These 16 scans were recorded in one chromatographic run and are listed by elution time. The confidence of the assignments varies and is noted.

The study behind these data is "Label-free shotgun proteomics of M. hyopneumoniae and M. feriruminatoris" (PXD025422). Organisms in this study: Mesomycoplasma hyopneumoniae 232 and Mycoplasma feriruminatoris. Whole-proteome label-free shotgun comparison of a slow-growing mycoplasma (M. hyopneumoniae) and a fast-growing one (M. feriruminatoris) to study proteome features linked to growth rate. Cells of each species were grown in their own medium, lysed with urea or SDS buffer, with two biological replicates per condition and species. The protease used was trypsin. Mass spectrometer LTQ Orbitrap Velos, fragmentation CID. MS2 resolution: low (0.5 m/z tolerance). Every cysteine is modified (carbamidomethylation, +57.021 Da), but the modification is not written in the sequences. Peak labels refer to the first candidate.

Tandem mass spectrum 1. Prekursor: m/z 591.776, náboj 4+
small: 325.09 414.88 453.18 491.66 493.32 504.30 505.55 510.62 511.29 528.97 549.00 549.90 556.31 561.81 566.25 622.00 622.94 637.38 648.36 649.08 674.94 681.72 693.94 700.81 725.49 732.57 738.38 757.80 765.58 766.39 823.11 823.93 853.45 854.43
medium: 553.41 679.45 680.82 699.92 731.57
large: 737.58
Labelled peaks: -
Proposed sequence: none found

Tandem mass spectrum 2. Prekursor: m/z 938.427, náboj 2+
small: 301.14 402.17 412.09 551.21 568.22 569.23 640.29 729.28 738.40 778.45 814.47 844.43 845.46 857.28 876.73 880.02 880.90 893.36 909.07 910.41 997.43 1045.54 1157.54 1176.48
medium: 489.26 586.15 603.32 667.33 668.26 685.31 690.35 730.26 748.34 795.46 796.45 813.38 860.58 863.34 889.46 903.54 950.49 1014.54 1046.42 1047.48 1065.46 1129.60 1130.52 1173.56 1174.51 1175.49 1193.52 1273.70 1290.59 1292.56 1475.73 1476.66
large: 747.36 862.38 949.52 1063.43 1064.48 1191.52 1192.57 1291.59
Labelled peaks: -
Proposed sequence: no confident match

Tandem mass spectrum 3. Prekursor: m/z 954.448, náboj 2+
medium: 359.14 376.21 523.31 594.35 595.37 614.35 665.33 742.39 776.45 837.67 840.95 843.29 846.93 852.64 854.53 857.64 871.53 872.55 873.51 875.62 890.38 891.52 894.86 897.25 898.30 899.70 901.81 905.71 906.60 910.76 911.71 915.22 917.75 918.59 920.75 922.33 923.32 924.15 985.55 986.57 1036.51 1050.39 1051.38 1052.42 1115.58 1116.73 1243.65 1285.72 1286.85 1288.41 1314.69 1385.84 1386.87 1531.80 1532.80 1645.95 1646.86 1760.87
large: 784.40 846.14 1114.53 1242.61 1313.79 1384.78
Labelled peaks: -
Proposed sequence: unknown

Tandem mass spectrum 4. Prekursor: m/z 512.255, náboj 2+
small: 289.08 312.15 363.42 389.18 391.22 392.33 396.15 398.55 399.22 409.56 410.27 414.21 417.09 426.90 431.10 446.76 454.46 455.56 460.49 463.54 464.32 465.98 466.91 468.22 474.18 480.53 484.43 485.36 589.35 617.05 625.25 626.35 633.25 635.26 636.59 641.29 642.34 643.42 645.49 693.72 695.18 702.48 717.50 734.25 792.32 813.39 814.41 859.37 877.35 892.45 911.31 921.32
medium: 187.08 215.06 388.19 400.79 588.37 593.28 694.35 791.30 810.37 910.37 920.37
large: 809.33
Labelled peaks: 391.22 -> y3 +MIK; 593.28 -> y5 +SD; 694.35 -> y6 +T; 809.33 -> y7 +D; 910.37 -> y8 +T; 215.06 -> b2 +LT; 431.10 -> b4 +DT; 633.25 -> b6 +SD; 877.35 -> b8 +MI; 791.30 -> y7-H2O; 892.45 -> y8-H2O; 312.15 -> b3-H2O; 859.37 -> b8-H2O; 187.08 -> a2; 695.18 -> y6 13C; 810.37 -> y7 13C; 911.31 -> y8 13C
Proposed sequence: LTDTSDMIK
Confidence: 95%
Modifications: none
Explained intensity: 51%
Order taken from the database: S5-D6, M7-I8

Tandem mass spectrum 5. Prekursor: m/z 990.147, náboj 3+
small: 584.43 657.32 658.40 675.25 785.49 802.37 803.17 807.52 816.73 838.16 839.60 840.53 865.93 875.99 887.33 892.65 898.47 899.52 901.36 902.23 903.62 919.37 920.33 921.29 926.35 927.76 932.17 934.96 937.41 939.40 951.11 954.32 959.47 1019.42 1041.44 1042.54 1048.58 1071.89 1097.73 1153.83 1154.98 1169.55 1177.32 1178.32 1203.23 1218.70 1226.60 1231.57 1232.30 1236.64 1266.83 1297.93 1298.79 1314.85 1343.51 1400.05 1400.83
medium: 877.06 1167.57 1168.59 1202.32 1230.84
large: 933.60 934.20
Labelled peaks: -
Proposed sequence: unidentified

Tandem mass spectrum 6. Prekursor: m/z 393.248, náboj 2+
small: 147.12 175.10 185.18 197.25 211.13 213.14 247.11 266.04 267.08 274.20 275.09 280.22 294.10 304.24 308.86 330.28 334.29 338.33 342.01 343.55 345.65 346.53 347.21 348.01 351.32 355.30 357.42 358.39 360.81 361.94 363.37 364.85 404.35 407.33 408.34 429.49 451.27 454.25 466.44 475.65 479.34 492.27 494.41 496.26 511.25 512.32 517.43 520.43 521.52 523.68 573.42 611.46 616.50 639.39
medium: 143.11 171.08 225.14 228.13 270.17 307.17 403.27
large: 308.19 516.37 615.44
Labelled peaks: 175.10 -> y1 +R; 274.20 -> y2 +V; 403.27 -> y3 +E; 516.37 -> y4 +L; 615.44 -> y5 +V; 308.19 -> y5++; 364.85 -> y6++ +I; 171.08 -> b2 +GI; 270.17 -> b3 +V; 611.46 -> b6 +LEV; 143.11 -> a2; 355.30 -> a4; 404.35 -> y3 13C; 517.43 -> y4 13C; 616.50 -> y5 13C
Proposed sequence: GIVLEVR
Confidence: 95%
Modifications: none
Explained intensity: 68%
Order taken from the database: none

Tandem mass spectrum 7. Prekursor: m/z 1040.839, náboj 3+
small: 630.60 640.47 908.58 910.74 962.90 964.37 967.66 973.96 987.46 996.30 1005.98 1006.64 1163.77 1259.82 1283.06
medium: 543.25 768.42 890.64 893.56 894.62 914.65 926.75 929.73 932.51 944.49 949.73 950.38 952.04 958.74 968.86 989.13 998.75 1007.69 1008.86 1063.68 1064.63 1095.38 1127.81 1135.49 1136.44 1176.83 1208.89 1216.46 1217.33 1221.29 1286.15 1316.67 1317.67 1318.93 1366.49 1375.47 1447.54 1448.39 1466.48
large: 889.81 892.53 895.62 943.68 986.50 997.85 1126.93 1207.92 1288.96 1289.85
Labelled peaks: -
Proposed sequence: not identified

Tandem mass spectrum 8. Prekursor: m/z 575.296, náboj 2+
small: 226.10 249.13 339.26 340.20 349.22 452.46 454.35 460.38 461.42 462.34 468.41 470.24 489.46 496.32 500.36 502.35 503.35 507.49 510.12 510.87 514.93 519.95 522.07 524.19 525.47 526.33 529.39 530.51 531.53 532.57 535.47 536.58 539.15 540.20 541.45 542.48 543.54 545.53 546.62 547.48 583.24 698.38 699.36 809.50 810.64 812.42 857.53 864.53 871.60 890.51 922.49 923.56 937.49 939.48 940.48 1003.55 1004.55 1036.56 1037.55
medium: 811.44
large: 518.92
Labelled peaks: 583.24 -> y5; 698.38 -> y6 +D; 811.44 -> y7 +I; 939.48 -> y8 +Q; 1036.56 -> y9 +P; 518.92 -> y9++; 339.26 -> b3 +IPQ; 922.49 -> y8-NH3; 461.42 -> y8-H2O++; 699.36 -> y6 13C; 812.42 -> y7 13C; 923.56 -> y8-NH3 13C; 940.48 -> y8 13C
Proposed sequence: IPQIDSFSDK
Confidence: 95%
Modifications: none
Explained intensity: 66%
Order taken from the database: S6-K10

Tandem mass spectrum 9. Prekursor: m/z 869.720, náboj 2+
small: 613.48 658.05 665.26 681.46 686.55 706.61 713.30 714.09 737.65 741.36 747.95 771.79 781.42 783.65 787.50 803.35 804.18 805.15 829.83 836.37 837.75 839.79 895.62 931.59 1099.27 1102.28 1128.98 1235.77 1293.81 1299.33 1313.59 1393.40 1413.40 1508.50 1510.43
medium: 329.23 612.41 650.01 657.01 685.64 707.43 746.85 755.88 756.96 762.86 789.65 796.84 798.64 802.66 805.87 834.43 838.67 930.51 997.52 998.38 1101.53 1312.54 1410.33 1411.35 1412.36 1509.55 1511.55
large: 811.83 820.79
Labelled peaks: -
Proposed sequence: unassigned

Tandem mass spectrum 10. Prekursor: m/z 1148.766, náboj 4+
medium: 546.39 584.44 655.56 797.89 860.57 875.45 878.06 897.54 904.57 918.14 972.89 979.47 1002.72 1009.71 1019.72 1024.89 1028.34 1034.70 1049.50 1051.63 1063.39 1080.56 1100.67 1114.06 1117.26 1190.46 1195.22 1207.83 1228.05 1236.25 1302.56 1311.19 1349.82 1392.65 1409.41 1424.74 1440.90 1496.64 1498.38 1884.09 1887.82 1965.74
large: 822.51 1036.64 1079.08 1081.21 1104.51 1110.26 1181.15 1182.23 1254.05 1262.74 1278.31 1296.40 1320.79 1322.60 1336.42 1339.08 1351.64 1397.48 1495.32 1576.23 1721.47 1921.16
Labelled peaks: -
Proposed sequence: unknown

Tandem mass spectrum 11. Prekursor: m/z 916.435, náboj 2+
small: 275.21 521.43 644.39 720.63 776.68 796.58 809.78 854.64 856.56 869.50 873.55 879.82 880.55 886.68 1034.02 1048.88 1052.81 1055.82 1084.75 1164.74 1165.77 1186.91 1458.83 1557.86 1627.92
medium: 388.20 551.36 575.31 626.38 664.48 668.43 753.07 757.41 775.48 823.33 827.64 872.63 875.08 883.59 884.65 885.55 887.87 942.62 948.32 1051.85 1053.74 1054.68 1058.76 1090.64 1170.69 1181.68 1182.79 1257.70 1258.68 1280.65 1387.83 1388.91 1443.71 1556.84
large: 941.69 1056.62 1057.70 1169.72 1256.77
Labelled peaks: -
Proposed sequence: no peptide assigned

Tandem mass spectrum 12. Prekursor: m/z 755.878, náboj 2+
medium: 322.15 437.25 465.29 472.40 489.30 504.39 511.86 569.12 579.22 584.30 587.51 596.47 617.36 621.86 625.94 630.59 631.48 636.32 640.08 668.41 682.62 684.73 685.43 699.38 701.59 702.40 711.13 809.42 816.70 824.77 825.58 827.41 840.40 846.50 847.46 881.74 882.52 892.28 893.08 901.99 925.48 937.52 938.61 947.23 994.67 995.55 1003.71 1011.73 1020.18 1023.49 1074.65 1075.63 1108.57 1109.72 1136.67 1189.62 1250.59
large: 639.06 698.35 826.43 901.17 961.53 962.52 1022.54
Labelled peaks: 322.15 -> y2 +FR; 437.25 -> y3 +D; 584.30 -> y4 +F; 698.35 -> y5 +N; 826.43 -> y6 +Q; 925.48 -> y7 +V; 1022.54 -> y8 +P; 511.86 -> y8++; 1136.67 -> y9 +N; 1250.59 -> y10 +N; 625.94 -> y10++; 489.30 -> b4; 685.43 -> b6 +PV; 1074.65 -> b9 +QNF; 1189.62 -> b10 +D; 809.42 -> y6-NH3; 668.41 -> b6-NH3; 827.41 -> y6 13C; 1023.49 -> y8 13C; 1075.63 -> b9 13C
Proposed sequence: LFNNPVQNFDFR
Confidence: 99%
Modifications: none
Explained intensity: 36%
Order taken from the database: L1-F2, F11-R12

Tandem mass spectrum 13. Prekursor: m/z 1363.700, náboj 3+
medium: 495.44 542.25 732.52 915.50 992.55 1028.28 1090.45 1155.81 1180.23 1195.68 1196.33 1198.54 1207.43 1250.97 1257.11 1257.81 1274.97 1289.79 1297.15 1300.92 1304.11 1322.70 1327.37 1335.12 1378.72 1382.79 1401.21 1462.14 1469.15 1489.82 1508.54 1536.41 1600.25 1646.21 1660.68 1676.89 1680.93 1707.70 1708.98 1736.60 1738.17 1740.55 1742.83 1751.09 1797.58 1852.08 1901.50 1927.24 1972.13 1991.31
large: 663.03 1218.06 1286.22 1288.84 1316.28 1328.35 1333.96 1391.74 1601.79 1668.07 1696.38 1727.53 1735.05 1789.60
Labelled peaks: -
Proposed sequence: unknown

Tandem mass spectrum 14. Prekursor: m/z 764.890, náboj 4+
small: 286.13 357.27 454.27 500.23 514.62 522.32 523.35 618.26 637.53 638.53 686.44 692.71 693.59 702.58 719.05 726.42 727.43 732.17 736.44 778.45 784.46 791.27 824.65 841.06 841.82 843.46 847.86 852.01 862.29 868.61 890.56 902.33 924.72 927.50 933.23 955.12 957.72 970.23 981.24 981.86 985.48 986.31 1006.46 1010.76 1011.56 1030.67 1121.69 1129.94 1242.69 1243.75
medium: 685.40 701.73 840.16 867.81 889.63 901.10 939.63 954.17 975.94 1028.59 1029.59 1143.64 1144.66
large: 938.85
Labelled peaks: -
Proposed sequence: none found

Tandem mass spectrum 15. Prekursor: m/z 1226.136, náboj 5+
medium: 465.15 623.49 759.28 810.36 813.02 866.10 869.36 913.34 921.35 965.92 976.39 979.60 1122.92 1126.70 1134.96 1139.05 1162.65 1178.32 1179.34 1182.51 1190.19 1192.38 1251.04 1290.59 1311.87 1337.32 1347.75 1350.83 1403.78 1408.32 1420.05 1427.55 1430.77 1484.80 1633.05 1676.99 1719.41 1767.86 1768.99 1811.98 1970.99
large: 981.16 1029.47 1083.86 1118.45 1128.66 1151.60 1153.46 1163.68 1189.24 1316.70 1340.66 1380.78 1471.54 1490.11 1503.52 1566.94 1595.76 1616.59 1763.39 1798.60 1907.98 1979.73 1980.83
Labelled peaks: -
Proposed sequence: unassigned

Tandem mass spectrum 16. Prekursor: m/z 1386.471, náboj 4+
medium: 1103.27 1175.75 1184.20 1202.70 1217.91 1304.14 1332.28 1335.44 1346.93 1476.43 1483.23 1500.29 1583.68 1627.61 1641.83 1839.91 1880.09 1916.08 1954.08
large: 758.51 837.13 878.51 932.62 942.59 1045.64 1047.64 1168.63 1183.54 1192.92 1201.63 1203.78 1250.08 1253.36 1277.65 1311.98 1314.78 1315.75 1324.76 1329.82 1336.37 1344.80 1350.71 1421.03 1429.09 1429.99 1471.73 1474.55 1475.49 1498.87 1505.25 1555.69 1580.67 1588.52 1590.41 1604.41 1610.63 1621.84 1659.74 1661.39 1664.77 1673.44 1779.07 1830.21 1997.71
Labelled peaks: -
Proposed sequence: none found